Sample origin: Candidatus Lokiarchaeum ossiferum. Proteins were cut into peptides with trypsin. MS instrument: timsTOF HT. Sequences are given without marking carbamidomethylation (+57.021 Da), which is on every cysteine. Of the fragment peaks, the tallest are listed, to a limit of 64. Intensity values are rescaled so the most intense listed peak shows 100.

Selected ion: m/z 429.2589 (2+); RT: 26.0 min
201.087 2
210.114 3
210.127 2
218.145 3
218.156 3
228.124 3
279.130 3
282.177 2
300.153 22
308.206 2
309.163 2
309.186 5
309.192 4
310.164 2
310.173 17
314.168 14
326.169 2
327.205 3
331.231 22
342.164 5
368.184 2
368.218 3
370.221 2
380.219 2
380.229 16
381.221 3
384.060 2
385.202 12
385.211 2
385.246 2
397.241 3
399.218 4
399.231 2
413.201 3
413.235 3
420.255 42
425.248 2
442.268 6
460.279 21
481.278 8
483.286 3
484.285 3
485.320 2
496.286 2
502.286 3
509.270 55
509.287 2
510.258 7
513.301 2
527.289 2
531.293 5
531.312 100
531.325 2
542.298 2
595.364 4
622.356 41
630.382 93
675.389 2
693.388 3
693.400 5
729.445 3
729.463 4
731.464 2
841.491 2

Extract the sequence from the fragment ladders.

Precursor m/z = 429.2589, charge = 2+, neutral mass = 856.503 Da.

y ladder, starting at 19.018 for water plus a proton, read from the C-terminus:
y 331.231: +312.213 = a gap consistent with R + R
y 460.279: +129.048 = E
y 531.312: +71.033 = A
y 630.382: +99.070 = V
y 729.445: +99.063 = V
Beyond the last y ion, up to the whole peptide (MH+): 128.07 = Q

b ions read from the N-terminal end; the starting point is a proton (1.007):
b 327.205: +326.198 = an unresolved gap
b 527.289: +200.084 = a gap, perhaps A + E
Last b ion to MH+ minus water: 312.21 = a gap consistent with R + R

Partial sequence: QVVAE<312.213>.

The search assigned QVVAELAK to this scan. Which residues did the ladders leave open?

Gap 312.213 -> LAK (312.216)
Whole peptide: calculated 856.502 Da, measured 856.503.

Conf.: 99%
Peak labels: {"531.31": "y5", "630.38": "y6", "509.27": "b5-H2O", "420.26": "precursor-H2O^2+", "622.36": "b6-H2O", "331.23": "y3", "300.15": "int VAE", "460.28": "y4", "310.17": "b3-NH3", "380.23": "b4-H2O", "510.26": "b5-NH3", "442.27": "y4-H2O", "309.19": "b3-H2O", "729.45": "y7", "327.21": "b3", "693.39": "b7-H2O", "513.30": "y5-H2O", "527.29": "b5", "385.21": "int AELA", "210.13": "b2-H2O", "201.09": "int AE"}